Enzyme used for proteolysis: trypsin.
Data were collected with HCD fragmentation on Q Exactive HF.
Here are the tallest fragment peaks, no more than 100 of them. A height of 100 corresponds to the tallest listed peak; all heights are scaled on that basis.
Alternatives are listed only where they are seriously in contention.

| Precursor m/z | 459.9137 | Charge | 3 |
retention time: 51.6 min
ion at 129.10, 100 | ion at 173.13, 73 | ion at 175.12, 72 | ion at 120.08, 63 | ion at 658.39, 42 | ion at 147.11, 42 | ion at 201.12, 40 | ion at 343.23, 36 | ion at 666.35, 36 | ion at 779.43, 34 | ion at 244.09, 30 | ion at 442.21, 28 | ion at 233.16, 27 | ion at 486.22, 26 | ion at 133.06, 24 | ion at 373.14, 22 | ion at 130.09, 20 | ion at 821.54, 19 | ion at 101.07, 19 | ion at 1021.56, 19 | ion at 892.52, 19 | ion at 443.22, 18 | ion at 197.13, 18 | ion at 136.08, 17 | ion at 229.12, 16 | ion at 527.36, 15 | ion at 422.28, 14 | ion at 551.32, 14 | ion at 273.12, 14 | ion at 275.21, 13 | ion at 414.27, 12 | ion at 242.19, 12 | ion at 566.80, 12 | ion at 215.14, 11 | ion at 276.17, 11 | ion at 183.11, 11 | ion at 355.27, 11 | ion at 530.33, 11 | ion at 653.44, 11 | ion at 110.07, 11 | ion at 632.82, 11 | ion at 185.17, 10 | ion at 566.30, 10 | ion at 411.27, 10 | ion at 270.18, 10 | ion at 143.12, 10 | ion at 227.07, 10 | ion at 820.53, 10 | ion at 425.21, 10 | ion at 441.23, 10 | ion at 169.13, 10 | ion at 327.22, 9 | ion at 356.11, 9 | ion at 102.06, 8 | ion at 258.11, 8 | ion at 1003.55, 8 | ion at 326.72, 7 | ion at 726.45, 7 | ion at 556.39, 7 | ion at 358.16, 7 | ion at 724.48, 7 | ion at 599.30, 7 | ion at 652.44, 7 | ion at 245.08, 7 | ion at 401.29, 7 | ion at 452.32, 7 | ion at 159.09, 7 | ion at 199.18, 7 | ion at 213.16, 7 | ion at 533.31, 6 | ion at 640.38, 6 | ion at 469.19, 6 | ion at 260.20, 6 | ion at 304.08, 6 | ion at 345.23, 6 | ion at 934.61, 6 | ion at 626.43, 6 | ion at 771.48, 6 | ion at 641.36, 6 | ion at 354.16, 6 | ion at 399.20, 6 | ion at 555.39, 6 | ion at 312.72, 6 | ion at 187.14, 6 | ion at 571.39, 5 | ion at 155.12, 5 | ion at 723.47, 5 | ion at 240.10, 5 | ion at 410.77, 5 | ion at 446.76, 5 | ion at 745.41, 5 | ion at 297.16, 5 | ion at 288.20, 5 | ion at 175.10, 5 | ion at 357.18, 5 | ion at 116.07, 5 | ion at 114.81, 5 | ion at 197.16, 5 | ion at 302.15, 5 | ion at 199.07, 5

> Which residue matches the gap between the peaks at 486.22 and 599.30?
Spacing 113.08 -> leucine or isoleucine (L/I), residue mass 113.08.

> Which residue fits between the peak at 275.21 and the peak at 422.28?
That is a gap of 147.07, so it matches phenylalanine (F) (residue mass 147.07).

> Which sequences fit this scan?
IDQELLDEFKK, 0.99

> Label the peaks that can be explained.
147.11 y1 | 275.21 y2 | 422.28 y3 | 551.32 y4 | 666.35 y5 | 779.43 y6 | 892.52 y7 | 446.76 y7²⁺ | 1021.56 y8 | 632.82 y10²⁺ | 229.12 b2 | 357.18 b3 | 486.22 b4 | 599.30 b5 | 129.10 y1-H2O | 130.09 y1-NH3 | 533.31 y4-H2O | 1003.55 y8-H2O | 566.30 y9-H2O²⁺ | 566.80 y9-NH3²⁺ | 469.19 b4-NH3 | 201.12 a2 | 358.16 internal LDE | 373.14 internal DQE | 101.07 imm Q | 102.06 imm E | 120.08 imm F
Further peaks fit a co-eluting peptide: TVLKLPPVLAPVK, charge 3, m/z 458.97; its peaks: 343.23 y3 | 414.27 y4 | 555.39 b5 | 626.43 y6 | 652.44 b6 | 723.47 y7 | 820.53 y8